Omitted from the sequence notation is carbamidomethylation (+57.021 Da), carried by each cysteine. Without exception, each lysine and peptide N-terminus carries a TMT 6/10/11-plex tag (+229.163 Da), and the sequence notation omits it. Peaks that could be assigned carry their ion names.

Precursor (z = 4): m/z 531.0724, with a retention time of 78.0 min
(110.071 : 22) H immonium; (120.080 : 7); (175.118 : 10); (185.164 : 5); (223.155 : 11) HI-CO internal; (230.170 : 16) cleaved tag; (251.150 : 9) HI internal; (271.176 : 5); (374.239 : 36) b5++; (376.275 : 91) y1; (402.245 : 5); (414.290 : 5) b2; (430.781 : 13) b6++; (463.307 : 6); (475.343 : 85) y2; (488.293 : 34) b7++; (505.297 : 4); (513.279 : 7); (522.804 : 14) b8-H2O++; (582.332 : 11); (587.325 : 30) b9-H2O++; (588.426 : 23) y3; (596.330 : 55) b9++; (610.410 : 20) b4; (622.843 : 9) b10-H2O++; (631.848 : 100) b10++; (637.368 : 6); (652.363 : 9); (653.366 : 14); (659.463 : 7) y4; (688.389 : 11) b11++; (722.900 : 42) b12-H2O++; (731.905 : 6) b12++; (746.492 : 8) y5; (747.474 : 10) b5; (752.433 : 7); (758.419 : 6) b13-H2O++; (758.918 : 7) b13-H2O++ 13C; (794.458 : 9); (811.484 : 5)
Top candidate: IAPVHIDSEAISALVK
Estimated confidence: 99%
Modifications: only the fixed ones
Precursor mass error: -0.3 ppm
Share of listed intensity explained: 86%
Bonds covered: 12 of 15
From protein: Sister chromatid cohesion protein PDS5 homolog A (PDS5A, Q29RF7)
Species: Homo sapiens
Observed mass: 2120.260 Da

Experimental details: The material is from Homo sapiens. The digesting enzyme was trypsin. Data were collected with HCD fragmentation on Orbitrap Fusion Lumos.